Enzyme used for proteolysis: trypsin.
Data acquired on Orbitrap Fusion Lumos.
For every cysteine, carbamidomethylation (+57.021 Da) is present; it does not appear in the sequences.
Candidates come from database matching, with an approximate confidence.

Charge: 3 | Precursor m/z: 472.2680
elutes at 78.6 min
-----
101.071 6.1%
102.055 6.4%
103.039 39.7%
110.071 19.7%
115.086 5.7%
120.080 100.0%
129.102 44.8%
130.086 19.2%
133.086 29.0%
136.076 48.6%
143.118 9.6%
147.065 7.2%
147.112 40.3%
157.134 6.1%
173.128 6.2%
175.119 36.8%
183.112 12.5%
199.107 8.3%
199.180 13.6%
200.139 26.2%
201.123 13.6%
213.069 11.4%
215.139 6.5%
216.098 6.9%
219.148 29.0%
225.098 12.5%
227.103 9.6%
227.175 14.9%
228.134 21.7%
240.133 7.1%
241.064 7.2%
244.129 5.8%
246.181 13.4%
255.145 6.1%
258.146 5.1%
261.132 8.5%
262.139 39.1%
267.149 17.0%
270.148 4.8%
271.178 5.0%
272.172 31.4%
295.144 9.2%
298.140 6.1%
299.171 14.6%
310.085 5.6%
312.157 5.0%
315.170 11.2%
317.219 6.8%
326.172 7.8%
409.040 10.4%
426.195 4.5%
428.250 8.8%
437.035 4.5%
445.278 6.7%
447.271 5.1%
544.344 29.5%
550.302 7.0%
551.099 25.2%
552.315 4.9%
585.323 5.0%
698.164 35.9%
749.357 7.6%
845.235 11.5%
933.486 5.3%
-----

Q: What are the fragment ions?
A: {"immonium Q": 101.071, "y1-H2O": 129.102, "y1-NH3": 130.086, "y1": 147.112, "a2": 200.139, "b2": 228.134, "y2": 246.181, "y3": 317.219, "b4-H2O": 426.195, "y4-NH3": 428.250, "y4": 445.278, "y5": 544.344, "y11-H2O²⁺": 585.323}

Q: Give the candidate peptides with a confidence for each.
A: {"NIDTVNTIVQAVK": "99%"}